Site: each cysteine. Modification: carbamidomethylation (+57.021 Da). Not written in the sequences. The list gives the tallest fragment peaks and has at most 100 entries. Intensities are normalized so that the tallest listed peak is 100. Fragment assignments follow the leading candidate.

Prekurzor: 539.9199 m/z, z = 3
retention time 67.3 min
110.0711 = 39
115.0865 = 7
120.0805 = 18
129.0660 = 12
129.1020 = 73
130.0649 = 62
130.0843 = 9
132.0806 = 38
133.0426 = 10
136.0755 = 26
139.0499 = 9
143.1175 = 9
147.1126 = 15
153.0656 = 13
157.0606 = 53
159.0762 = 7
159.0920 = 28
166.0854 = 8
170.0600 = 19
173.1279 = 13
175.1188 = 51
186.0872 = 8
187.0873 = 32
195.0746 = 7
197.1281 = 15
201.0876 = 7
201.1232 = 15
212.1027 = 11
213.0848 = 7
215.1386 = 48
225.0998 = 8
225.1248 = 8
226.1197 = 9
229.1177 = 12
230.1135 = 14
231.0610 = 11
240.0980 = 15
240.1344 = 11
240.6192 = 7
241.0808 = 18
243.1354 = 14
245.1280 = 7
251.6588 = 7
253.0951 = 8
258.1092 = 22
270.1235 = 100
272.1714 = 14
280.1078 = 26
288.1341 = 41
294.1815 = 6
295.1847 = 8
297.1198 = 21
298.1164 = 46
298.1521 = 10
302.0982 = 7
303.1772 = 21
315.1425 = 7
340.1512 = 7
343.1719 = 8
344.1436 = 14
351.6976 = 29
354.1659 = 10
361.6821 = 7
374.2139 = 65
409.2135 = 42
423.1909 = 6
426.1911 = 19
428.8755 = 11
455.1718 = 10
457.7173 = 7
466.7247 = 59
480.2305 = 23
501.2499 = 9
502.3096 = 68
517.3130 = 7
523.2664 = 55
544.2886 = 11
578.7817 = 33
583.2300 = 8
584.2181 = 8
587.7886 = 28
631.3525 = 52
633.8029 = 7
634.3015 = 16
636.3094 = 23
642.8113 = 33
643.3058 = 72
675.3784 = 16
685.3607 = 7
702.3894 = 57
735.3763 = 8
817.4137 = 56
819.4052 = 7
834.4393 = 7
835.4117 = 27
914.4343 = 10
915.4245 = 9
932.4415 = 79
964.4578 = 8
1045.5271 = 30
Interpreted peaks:
ion	m/z
y1	175.12
y2	303.18
y3	374.21
y4	502.31
y4^2+	251.66
y5	631.35
y6	702.39
y6^2+	351.70
y7	817.41
y7^2+	409.21
y8	932.44
y8^2+	466.72
y9	1045.53
y9^2+	523.27
y10^2+	587.79
y6-17	685.36
y8-18	914.43
y8-18^2+	457.72
y10-18^2+	578.78
y11-18^2+	642.81
y11-17^2+	643.31
b2-18	298.12
a2	288.13
int. AE	201.09
int. LD-28	201.12
int. EL-28	215.14
int. EL-18	225.12
int. LD	229.12
int. QE-28	230.11
int. DD	231.06
int. QE-18	240.10
int. EL	243.14
int. QE	258.11
int. DDA	302.10
int. WQ	315.14
int. LDD	344.14
imm W	159.09
Top candidate: EWQELDDAEKAQR
Assignment confidence: almost certain
Other candidates: none
Modified residues: none
Elemental formula: C68H104N20O26
Calculated mass: 1616.7431 Da
Share of listed intensity explained: 53%
Bonds covered: 10 of 12
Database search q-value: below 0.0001
From protein: 26S proteasome non-ATPase regulatory subunit 2 (Psmd2, Q8VDM4)
Protein positions: 169-181
Measured neutral mass: 1616.738 Da
Stretches of unproven order: E1-Q3

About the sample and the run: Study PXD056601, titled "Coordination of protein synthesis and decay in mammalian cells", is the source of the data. This sample is of Mus musculus origin. The peptides come from proteins digested with trypsin. Fragmentation: HCD; instrument: Orbitrap Exploris 480.